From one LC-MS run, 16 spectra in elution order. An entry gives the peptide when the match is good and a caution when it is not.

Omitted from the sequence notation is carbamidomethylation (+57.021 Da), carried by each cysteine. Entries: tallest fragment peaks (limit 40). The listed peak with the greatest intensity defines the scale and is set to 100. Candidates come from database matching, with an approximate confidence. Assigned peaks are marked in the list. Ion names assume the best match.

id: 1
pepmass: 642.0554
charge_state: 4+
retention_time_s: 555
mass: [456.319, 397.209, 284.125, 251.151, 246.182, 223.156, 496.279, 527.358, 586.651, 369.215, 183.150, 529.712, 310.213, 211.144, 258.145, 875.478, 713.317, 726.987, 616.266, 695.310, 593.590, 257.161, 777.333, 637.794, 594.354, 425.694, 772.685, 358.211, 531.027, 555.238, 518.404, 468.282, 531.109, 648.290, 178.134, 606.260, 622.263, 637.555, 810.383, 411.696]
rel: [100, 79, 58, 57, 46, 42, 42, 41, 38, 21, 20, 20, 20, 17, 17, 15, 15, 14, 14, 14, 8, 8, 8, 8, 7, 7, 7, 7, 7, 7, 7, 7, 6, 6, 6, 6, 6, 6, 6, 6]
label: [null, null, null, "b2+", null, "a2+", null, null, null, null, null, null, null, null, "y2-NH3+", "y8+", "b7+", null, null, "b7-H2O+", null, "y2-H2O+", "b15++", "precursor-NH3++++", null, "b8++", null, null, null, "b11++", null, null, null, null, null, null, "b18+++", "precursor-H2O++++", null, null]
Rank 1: HLSNSSSHSGDTSQQHSSIAELQK
Estimated confidence: 90%
Matched intensity: 25%; Backbone bonds with an ion: 7 of 23

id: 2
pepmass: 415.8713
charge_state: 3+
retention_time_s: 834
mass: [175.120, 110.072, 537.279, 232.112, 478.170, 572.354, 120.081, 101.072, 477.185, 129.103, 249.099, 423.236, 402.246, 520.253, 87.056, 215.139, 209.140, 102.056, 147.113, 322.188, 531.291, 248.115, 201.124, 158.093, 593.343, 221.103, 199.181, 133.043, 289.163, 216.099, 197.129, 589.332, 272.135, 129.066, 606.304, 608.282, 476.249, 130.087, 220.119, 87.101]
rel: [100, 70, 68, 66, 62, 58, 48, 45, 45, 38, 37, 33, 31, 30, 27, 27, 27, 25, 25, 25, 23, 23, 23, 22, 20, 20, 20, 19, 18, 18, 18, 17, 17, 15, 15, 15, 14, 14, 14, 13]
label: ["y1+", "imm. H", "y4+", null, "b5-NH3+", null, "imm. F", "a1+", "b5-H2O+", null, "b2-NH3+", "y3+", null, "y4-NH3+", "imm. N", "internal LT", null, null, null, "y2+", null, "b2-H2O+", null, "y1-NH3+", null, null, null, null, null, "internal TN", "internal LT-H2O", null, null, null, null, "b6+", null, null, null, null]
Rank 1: QHGGDLTNTFR
Estimated confidence: 99%
Matched intensity: 57%; Backbone bonds with an ion: 5 of 10

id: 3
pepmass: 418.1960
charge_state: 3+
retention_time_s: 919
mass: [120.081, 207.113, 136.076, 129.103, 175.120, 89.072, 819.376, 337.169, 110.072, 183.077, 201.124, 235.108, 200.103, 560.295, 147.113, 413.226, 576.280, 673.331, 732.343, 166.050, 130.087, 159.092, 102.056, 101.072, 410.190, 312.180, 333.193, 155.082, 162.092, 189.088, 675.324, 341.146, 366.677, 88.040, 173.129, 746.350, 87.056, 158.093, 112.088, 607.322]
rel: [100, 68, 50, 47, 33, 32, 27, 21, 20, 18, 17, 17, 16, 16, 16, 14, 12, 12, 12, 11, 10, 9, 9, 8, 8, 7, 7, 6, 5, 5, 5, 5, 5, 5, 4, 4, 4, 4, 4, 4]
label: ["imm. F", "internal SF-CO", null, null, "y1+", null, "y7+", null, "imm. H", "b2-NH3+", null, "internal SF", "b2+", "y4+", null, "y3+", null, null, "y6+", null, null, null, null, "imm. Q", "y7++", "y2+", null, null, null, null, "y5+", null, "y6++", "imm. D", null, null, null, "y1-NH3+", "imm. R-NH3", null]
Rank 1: AQSFSGDFTHR
Estimated confidence: 99%
Matched intensity: 57%; Backbone bonds with an ion: 8 of 10

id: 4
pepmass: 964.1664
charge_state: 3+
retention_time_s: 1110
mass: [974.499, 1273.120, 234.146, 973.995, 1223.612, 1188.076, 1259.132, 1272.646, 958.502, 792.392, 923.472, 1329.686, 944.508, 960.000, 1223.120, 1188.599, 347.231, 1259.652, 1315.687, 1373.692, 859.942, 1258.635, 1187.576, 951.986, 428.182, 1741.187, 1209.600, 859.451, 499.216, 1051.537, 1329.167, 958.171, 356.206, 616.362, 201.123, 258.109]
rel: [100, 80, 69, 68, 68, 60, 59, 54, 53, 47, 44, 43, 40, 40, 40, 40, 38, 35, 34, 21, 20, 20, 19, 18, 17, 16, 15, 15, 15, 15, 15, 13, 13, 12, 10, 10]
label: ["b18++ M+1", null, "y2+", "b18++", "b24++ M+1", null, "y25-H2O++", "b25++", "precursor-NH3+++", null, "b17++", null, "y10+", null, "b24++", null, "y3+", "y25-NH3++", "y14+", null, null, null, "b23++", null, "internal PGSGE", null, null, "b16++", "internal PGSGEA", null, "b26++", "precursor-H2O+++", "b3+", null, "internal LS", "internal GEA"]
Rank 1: AQRPSQVHGLRDETAAQTPGSGEAVLSK
Estimated confidence: 90%
Matched intensity: 65%; Backbone bonds with an ion: 9 of 27

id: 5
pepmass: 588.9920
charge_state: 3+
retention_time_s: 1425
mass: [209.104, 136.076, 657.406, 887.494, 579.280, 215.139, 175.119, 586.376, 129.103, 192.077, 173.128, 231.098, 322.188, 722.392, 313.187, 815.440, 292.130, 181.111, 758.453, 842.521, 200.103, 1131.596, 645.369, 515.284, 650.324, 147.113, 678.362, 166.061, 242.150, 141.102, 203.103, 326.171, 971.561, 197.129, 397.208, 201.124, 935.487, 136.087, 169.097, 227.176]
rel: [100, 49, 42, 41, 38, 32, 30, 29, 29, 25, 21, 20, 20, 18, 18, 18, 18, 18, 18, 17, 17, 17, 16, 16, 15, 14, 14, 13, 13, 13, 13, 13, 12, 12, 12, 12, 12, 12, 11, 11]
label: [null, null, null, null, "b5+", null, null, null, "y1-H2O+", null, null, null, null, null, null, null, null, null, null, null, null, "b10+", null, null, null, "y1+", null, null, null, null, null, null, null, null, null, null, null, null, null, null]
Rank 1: EKSSFPLLQTLM(+15.99)INK
Estimated confidence: 60%

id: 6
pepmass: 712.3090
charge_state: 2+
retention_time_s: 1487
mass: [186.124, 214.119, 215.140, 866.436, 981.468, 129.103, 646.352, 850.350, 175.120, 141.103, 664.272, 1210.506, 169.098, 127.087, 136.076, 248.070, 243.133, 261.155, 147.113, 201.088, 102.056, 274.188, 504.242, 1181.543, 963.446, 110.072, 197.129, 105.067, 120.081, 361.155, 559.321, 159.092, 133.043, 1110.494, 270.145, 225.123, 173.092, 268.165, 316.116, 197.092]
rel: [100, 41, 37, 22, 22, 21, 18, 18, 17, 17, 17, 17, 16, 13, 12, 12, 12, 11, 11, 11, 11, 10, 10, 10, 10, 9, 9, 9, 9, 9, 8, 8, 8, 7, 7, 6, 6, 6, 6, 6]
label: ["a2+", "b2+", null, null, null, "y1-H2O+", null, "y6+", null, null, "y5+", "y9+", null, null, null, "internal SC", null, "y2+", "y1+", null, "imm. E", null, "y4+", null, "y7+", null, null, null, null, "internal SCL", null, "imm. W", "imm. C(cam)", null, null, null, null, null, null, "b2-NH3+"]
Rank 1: NVSCLWCNENK
Estimated confidence: 99%
Matched intensity: 51%; Backbone bonds with an ion: 7 of 10

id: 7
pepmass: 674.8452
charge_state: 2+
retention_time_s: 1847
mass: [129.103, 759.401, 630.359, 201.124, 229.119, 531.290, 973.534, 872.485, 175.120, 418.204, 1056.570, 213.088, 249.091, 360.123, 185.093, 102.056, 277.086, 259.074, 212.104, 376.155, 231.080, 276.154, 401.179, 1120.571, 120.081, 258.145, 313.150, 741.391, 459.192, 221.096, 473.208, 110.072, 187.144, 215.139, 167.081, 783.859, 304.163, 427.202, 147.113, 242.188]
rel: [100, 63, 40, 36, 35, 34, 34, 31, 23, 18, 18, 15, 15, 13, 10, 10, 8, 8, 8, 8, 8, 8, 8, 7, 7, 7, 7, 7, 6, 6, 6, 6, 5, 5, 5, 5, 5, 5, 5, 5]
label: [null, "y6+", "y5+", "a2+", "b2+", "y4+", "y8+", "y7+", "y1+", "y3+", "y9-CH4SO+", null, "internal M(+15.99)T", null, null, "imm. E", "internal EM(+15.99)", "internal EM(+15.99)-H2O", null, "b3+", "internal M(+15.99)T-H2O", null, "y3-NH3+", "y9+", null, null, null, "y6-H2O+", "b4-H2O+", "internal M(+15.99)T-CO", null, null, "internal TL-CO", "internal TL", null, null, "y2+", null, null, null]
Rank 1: VEM(+15.99)TLEVLNER
Estimated confidence: 99%
Matched intensity: 67%; Backbone bonds with an ion: 9 of 10

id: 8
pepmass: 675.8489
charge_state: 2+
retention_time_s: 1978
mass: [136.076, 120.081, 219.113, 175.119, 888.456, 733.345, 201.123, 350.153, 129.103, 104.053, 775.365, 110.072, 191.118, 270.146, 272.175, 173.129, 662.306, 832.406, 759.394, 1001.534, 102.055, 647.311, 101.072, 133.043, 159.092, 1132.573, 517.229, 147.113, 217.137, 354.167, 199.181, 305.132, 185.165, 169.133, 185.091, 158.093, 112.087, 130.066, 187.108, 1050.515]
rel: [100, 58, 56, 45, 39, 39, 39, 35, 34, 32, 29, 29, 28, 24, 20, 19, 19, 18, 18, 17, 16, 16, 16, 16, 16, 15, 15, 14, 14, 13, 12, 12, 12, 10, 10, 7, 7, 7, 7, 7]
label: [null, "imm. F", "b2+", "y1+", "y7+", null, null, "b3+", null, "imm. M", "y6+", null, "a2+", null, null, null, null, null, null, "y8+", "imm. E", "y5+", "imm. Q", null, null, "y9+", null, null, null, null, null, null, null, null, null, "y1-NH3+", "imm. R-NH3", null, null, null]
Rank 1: AFMIIQEQQSR
Estimated confidence: 99%
Matched intensity: 44%; Backbone bonds with an ion: 6 of 10

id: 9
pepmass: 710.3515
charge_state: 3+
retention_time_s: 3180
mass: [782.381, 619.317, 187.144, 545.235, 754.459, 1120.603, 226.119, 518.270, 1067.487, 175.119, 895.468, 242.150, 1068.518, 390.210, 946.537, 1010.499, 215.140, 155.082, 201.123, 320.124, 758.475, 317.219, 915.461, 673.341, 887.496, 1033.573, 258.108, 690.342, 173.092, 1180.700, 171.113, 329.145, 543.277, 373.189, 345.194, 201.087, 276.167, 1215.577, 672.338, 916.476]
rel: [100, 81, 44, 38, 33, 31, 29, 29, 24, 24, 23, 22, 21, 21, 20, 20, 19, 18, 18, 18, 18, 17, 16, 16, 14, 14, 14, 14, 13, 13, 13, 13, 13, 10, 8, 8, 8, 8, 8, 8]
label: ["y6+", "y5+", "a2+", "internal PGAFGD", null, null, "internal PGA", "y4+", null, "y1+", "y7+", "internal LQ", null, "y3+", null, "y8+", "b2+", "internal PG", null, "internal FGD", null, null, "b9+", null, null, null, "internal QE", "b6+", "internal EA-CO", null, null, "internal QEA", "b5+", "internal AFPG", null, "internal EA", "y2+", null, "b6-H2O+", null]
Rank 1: TLQEAFPGAFGDLYTQNTR
Estimated confidence: 99%
Matched intensity: 69%; Backbone bonds with an ion: 12 of 18

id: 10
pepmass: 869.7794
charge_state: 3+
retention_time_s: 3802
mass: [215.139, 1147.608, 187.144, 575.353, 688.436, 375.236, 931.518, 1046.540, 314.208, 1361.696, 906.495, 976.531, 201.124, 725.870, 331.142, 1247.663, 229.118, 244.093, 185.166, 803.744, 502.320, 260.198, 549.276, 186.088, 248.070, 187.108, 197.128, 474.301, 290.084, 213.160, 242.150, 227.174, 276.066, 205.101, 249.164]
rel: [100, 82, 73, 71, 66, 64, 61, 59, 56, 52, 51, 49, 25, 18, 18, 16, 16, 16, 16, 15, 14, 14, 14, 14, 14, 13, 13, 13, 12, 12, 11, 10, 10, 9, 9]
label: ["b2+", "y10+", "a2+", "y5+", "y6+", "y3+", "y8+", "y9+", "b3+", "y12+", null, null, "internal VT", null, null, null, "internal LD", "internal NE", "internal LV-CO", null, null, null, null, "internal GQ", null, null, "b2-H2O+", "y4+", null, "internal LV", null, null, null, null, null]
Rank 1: TLVLCEGQTMLDVTDNELTVTVR
Estimated confidence: 90%
Matched intensity: 73%; Backbone bonds with an ion: 10 of 22

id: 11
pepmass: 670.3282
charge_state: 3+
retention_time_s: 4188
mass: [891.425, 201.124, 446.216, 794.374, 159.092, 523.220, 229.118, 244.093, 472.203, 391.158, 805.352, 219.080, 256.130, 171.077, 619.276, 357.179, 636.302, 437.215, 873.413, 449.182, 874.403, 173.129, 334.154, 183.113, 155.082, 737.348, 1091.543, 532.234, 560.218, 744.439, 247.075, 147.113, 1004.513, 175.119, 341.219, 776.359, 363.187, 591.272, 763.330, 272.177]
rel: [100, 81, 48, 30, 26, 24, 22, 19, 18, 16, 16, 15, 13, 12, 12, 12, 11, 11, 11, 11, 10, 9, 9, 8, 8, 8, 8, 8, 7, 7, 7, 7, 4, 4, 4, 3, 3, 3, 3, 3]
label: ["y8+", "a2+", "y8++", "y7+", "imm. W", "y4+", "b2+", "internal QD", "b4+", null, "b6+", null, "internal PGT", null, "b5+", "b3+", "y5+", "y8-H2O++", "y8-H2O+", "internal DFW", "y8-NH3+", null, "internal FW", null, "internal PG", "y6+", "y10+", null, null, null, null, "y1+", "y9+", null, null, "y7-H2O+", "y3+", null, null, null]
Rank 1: DIQDFWISLPGTLCSEK
Estimated confidence: 99%
Matched intensity: 83%; Backbone bonds with an ion: 14 of 16

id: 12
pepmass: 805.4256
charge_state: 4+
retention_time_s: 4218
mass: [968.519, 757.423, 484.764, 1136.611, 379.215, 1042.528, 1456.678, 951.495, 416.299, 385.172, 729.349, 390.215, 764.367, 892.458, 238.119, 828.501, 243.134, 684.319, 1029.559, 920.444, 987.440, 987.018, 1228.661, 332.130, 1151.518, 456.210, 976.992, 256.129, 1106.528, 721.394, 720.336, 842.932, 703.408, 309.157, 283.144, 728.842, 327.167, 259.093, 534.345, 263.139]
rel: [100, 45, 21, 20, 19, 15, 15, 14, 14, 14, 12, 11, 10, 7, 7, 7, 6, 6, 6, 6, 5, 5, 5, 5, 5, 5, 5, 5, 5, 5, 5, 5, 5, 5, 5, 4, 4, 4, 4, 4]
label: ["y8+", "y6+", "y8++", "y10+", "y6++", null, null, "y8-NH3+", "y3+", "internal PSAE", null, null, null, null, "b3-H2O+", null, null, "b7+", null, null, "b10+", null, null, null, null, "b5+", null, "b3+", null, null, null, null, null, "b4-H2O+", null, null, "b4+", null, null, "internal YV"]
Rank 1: APSAEVEMTAYVILAHVTAQPAPNPEDLKR
Estimated confidence: 90%
Matched intensity: 64%; Backbone bonds with an ion: 9 of 29

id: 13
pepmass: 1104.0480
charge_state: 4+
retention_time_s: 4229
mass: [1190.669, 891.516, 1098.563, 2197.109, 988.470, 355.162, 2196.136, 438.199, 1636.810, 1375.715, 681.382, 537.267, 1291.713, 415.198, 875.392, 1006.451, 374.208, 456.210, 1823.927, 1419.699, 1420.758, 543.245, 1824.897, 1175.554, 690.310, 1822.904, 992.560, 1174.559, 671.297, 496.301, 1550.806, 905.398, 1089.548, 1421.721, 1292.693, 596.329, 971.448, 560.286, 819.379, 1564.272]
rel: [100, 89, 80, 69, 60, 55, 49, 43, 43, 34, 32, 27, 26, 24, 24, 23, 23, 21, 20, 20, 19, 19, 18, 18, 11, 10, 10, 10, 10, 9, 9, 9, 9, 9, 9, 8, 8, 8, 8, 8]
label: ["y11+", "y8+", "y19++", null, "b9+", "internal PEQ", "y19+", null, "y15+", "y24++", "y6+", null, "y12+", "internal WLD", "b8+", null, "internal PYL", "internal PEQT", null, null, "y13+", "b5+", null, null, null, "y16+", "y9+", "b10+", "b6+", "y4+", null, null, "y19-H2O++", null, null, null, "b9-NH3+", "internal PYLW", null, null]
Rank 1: VQADEQFGIWLDSSSPEQTVPYLWSEETPTTPIGQAIHR
Estimated confidence: 90%
Matched intensity: 71%; Backbone bonds with an ion: 16 of 38

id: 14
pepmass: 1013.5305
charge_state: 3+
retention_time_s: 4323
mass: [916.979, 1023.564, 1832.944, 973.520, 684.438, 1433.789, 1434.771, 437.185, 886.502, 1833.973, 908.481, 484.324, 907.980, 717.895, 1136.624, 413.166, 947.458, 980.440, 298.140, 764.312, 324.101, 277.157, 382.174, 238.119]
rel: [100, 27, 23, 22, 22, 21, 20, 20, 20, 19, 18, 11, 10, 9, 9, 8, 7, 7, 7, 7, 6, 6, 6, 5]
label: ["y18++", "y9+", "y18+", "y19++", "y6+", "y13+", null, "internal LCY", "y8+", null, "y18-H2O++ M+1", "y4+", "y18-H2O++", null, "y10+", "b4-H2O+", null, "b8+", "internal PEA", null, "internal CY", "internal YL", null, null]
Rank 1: DLDSLCYLLIPSAGSPEALHSDLSPVLR
Estimated confidence: 90%
Matched intensity: 82%; Backbone bonds with an ion: 9 of 27

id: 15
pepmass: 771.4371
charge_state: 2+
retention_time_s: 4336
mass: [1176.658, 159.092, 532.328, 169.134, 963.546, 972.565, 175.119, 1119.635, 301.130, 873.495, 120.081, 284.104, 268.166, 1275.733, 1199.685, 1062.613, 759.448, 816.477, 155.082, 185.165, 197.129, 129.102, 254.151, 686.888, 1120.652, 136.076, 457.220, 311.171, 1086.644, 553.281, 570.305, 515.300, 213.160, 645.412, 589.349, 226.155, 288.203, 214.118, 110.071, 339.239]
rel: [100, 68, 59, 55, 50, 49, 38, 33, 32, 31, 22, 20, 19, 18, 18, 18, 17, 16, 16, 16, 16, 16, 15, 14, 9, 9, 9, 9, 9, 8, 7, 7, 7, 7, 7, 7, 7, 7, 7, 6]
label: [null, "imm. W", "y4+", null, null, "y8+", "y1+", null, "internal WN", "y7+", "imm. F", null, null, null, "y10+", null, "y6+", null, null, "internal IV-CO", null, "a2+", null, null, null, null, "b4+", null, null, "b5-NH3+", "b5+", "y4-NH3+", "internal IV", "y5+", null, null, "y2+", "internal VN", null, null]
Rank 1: GVWNIVNNIPFLR
Estimated confidence: 99%
Matched intensity: 48%; Backbone bonds with an ion: 9 of 12

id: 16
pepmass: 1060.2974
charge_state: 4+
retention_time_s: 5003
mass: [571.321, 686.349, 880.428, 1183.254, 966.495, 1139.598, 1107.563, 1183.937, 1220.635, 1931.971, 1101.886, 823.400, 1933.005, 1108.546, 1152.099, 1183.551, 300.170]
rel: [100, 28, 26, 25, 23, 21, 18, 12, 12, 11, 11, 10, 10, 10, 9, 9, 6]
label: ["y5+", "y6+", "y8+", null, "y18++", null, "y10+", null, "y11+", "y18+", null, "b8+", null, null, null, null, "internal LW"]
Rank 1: AVIGSTYMLTQDEVLWEKELPSGVEELLNLGHDPLADR
Estimated confidence: 60%

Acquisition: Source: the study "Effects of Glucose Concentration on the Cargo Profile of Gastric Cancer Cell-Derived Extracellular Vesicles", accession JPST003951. The specimen is from Mus musculus. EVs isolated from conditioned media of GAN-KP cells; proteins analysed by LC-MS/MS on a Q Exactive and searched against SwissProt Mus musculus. Sample details: strain: GAN-KP gastric cancer cells; material: extracellular vesicles from conditioned medium. The enzyme used for digestion was trypsin. Data acquired on Q Exactive.